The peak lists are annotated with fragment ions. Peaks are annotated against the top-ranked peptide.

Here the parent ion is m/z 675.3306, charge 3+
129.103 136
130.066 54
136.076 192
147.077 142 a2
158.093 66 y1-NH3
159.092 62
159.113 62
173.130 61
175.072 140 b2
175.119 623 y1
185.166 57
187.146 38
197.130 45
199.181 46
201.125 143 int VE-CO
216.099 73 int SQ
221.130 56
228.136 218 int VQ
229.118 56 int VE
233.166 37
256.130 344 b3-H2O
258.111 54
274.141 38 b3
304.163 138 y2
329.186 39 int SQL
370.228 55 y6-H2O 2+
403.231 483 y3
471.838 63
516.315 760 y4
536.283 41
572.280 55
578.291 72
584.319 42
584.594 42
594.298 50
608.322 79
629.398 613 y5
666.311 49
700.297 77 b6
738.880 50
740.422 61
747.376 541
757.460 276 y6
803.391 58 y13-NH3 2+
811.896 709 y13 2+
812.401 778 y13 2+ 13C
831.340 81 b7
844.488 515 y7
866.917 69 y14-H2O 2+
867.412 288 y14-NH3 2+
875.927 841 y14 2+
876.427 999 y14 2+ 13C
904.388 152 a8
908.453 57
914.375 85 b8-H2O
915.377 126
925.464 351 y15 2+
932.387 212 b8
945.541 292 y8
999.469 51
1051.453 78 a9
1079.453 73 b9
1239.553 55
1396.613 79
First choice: SSVQEFMTFTSQLIVER with a sodium ion in place of a proton (+21.982 Da) (unlocalised) (90%)
Protein match: Synaptobrevin homolog YKT6 (YKT6, O15498)
Position in protein: 34-50
Species: Homo sapiens

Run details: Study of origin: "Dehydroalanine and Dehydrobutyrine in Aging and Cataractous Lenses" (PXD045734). This one is from Homo sapiens. Sample details: material: lens fiber cells; extract: urea-insoluble fraction. The peptides come from proteins digested with trypsin. Precursors were fragmented using HCD; instrument: Q Exactive.